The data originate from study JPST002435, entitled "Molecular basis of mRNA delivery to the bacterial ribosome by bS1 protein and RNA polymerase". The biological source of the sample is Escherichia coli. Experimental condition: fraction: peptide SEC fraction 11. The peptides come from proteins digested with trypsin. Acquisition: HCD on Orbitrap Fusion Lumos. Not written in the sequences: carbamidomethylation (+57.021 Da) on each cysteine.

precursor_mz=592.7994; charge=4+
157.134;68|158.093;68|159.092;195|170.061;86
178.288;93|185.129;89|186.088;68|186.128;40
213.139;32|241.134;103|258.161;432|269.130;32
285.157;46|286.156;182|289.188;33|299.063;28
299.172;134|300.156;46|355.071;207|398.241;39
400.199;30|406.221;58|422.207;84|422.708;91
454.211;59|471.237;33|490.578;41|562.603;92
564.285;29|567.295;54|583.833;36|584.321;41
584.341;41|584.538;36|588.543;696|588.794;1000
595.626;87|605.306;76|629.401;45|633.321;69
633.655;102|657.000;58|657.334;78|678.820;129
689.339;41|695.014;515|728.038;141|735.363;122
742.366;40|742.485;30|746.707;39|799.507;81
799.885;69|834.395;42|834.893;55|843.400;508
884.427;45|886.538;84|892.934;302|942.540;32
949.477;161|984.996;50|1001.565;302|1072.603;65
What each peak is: 605.306 = y5 | 742.366 = y6 +H | 564.285 = y9++ +KEQ | 678.820 = y11++ +ND | 735.363 = y12++ +L | 490.578 = y12+++ | 799.885 = y13++ +E | 843.400 = y14++ +S | 562.603 = y14+++ | 892.934 = y15++ +V | 595.626 = y15+++ | 949.477 = y16++ +L | 633.321 = y16+++ | 984.996 = y17++ +A | 657.000 = y17+++ | 695.014 = y18+++ +N | 728.038 = y19+++ +V | 286.156 = b2 +WV | 400.199 = b3 +N | 471.237 = b4 +A | 584.321 = b5 +L | 834.395 = y14-H2O++ | 834.893 = y14-NH3++ | 884.427 = y15-NH3++ | 454.211 = b4-NH3 | 567.295 = b5-NH3 | 258.161 = a2 | 588.543 = p-NH3++++ | 157.134 = internal AL-CO | 158.093 = internal NA-CO | 185.129 = internal AL | 186.088 = internal NA | 285.157 = internal VNA | 299.172 = internal NAL | 398.241 = internal VNAL | 159.092 = Imm-W | 588.794 = p-NH3++++ isotope | 633.655 = y16+++ isotope | 657.334 = y17+++ isotope
Sequence: WVNALVSELNDKEQHGSQWK, probability 0.99
Modified residues: none | Molecular formula: C105H158N30O33 | Monoisotopic mass: 2367.1608 Da | Precursor mass error: +3.3 ppm | Explained intensity: 77% | Source protein: DNA gyrase subunit B (gyrB, P0AES7) | Residues: 629-648 | Species: Escherichia coli | Neutral mass: 2367.168 Da